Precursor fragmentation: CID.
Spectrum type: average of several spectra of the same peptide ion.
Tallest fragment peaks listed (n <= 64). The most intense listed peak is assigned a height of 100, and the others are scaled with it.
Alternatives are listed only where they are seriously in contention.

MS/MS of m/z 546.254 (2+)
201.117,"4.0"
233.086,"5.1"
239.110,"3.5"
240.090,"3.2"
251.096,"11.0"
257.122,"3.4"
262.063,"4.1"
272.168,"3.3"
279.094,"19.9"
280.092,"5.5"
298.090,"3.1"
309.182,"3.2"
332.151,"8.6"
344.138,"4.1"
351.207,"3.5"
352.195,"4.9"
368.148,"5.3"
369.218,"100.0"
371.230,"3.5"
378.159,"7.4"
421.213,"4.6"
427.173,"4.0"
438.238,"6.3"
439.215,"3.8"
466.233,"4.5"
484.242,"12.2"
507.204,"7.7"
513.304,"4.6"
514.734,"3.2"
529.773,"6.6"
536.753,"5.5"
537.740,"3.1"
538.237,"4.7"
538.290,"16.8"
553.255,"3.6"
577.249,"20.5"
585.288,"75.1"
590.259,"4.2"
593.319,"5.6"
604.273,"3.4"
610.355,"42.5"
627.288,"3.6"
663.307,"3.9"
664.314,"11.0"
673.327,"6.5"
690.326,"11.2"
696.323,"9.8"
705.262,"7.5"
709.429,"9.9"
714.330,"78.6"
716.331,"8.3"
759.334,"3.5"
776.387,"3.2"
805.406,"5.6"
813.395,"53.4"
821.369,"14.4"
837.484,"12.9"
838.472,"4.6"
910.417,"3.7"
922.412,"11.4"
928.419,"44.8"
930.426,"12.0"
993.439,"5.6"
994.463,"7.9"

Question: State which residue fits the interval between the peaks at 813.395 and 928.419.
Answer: The residue matching the gap of 115.024 is aspartate (D), residue mass 115.027.

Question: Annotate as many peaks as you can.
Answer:
272.168,y2+
369.218,y3+
484.242,y4+
585.288,y5+
714.330,y6+
813.395,y7+
928.419,y8+
279.094,b2+
378.159,b3+
507.204,b4+
351.207,y3-H2O+
352.195,y3-NH3+
466.233,y4-H2O+
696.323,y6-H2O+
910.417,y8-H2O+
705.262,b6-H2O+
251.096,a2+
344.138,DVE internal
280.092,b2+ isotope

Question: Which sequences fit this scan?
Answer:
#1 YDVETDPPR, probability 99%

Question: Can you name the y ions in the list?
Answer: y2, y3, y4, y5, y6, y7 and y8.

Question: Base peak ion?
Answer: You are looking at y3+ at m/z 369.218, which corresponds to the last 3 residues (PPR), charge 1+.

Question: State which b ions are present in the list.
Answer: b2, b3 and b4.